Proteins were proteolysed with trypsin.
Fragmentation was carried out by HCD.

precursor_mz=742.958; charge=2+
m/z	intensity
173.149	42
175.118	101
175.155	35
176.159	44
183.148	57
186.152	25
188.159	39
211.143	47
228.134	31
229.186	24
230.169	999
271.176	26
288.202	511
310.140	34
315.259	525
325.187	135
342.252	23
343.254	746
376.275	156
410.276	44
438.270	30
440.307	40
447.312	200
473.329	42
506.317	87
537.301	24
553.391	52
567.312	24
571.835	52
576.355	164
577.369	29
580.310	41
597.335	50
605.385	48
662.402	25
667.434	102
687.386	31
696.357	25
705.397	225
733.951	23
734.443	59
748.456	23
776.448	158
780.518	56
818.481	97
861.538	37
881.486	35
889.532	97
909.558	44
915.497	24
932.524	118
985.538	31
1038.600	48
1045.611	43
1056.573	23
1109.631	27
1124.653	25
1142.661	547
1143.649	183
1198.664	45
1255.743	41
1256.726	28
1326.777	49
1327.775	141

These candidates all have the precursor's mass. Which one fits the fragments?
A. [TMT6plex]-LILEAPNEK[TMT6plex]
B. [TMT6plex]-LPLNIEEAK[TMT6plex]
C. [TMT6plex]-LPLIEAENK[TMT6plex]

The answer is B. Matched b and y ions by option: 5 for A, 17 for B and 9 for C.

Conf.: near certain
Ions assigned:
183.148 → PL-CO internal
211.143 → PL internal
228.134 → LN internal
230.169 → cleaved tag
315.259 → a1+
325.187 → PLN internal
343.254 → b1+
376.275 → y1+
438.270 → PLNI internal
440.307 → b2+
447.312 → y2+
553.391 → b3+
567.312 → PLNIE internal
571.835 → y8++
576.355 → y3+
667.434 → b4+
687.386 → y4-H2O+
696.357 → PLNIEE internal
705.397 → y4+
733.951 → precursor-H2O++
734.443 → precursor-NH3++
780.518 → b5+
818.481 → y5+
909.558 → b6+
915.497 → y6-NH3+
932.524 → y6+
1038.600 → b7+
1045.611 → y7+
1109.631 → b8+
1124.653 → y8-H2O+
1142.661 → y8+
Further peaks fit a co-eluting peptide: [TMT6plex]-IYVGNLPPDIR [z=2] - y1+ 175.118, y2+ 288.202, b2+ 506.317, y5+ 597.335, b3+ 605.385, b4+ 662.402, b5+ 776.448, y8+ 881.486, b6+ 889.532, b9+ 1198.664